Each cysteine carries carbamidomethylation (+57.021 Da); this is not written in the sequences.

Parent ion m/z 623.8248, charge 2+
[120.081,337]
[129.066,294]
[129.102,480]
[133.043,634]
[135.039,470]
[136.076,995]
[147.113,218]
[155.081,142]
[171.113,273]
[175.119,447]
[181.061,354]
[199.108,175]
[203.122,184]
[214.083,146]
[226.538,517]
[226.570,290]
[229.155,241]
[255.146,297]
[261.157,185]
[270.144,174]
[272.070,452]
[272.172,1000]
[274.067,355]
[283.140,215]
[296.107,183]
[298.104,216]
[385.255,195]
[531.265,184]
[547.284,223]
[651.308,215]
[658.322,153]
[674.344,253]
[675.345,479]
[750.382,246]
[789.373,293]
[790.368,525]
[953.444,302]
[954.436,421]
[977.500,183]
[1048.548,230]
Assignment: TPANIVNEFNK (confidence 99%)
Mods: none; Chemical formula: C55H87N15O18; Calculated mass: 1245.6354 Da; Bonds covered: 6 of 10; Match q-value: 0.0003; Protein: Tripartite tricarboxylate transporter substrate binding protein (CBS1_08805, A0ABX5QTD9); Position in protein: 257-267; Protein's organism: Fervidobacterium changbaicum
Assignments:
  120.081 imm F
  129.102 y1-H2O
  147.113 y1
  171.113 a2
  199.108 b2
  261.157 y2
  270.144 b3
  651.308 y5
  750.382 y6
  977.500 y8
  1048.548 y9

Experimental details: Sample origin: Fervidobacterium changbaicum. Experimental condition: strain: CBS-1; genome: CP026721. The peptides result from digestion with trypsin. Spectra were acquired on Orbitrap Exploris 480.